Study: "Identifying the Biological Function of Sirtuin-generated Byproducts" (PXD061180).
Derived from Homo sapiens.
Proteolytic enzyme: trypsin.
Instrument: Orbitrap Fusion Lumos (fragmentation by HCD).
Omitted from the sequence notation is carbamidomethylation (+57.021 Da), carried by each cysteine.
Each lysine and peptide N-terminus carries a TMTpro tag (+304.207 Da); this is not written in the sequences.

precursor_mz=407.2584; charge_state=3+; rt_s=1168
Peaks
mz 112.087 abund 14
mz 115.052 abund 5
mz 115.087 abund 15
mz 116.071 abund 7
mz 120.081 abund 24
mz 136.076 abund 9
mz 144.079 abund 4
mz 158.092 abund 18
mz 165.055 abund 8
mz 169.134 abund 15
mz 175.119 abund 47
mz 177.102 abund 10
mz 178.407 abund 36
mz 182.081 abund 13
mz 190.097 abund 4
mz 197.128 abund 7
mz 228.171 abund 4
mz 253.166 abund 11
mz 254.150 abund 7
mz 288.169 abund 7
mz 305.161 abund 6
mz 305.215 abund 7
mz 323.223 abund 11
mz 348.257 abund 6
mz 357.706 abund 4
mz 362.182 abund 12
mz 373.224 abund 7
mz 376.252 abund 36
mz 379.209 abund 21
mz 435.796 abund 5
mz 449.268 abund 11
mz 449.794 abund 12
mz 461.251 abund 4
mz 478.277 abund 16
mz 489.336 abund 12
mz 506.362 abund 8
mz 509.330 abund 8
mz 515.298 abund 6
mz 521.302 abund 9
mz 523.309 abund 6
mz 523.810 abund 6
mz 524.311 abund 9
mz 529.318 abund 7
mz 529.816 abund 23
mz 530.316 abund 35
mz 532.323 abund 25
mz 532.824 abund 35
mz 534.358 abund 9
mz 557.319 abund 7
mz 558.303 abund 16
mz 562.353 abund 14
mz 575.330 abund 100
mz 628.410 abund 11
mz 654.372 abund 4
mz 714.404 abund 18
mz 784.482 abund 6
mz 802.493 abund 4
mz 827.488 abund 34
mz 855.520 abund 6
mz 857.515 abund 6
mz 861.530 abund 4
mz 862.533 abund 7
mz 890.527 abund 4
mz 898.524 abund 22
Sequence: ALRPVGFR
Est. probability: 99%
Runners-up: none
PTMs: only the fixed ones | Intensity explained: 53% | Bond coverage: 7 of 7 | Order taken from the database: none
Fragment ions: 112.087 imm. R-NH3; 120.081 imm. F; 158.092 y1-NH3; 169.134 int PV-CO; 175.119 y1; 197.128 int PV; 254.150 int PVG; 288.169 y5²⁺; 305.161 y2-NH3; 305.215 intact tag; 323.223 b3²⁺; 348.257 a1; 357.706 y6-NH3²⁺; 362.182 y3-NH3; 376.252 b1; 379.209 y3; 449.794 b6²⁺; 461.251 y4-NH3; 478.277 y4; 489.336 b2; 558.303 y5-NH3; 575.330 y5; 628.410 b3-NH3; 714.404 y6-NH3; 827.488 y7-NH3